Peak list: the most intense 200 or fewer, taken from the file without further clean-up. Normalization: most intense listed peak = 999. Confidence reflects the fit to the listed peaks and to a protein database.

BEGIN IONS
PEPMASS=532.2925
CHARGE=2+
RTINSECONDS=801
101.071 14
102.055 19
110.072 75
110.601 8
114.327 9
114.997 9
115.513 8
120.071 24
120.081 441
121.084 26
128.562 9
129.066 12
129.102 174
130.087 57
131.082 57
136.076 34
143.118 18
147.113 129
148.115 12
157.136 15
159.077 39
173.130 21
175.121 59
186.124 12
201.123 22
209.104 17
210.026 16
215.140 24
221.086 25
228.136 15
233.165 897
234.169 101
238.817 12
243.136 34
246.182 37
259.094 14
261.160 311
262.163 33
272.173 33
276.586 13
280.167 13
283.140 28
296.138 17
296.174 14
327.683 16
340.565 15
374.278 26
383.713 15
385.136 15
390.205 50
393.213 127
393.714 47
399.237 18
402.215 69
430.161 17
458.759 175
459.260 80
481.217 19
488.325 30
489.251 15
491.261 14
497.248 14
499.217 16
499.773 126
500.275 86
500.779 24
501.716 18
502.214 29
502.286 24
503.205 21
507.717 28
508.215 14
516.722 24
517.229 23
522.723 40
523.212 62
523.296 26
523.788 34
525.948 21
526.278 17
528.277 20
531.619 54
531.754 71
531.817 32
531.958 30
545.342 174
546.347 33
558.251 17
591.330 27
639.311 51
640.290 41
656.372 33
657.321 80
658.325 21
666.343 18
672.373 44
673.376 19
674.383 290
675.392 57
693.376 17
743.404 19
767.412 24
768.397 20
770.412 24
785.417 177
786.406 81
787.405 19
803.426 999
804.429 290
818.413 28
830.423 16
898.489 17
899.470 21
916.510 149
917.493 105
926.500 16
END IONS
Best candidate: FLEEGNKVK - 99%
Modified residues: none
Formula: C48H78N12O15
Mass error: -0.5 ppm
Explained intensity: 71%
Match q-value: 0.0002
Organism: Vibrio cholerae
Ions assigned: [(102.055, "Imm-E"), (120.081, "Imm-F"), (121.084, "Imm-F iso1"), (129.102, "y1-H2O"), (130.087, "y1-NH3"), (147.113, "y1"), (148.115, "y1 iso1"), (215.140, "internal LE-CO"), (233.165, "a2"), (234.169, "a2 iso1"), (243.136, "internal LE"), (246.182, "y2"), (259.094, "internal EE"), (261.160, "b2"), (262.163, "b2 iso1"), (374.278, "y3"), (390.205, "b3"), (393.213, "y7-H2O(2+)"), (393.714, "y7-H2O(2+) iso1"), (399.237, "internal GNKV"), (402.215, "y7(2+)"), (458.759, "y8(2+)"), (459.260, "y8(2+) iso1"), (488.325, "y4"), (545.342, "y5"), (546.347, "y5 iso1"), (558.251, "b5-H2O"), (656.372, "y6-H2O"), (674.383, "y6"), (675.392, "y6 iso1"), (785.417, "y7-H2O"), (786.406, "y7-NH3"), (787.405, "y7-NH3 iso1"), (803.426, "y7"), (804.429, "y7 iso1"), (818.413, "b7"), (899.470, "b8-H2O"), (916.510, "y8")]

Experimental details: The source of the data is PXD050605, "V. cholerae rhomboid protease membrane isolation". Sample origin: Vibrio cholerae O1 biovar El Tor str. N16961. The digesting enzyme was trypsin. Instrument of acquisition: Orbitrap Fusion Lumos.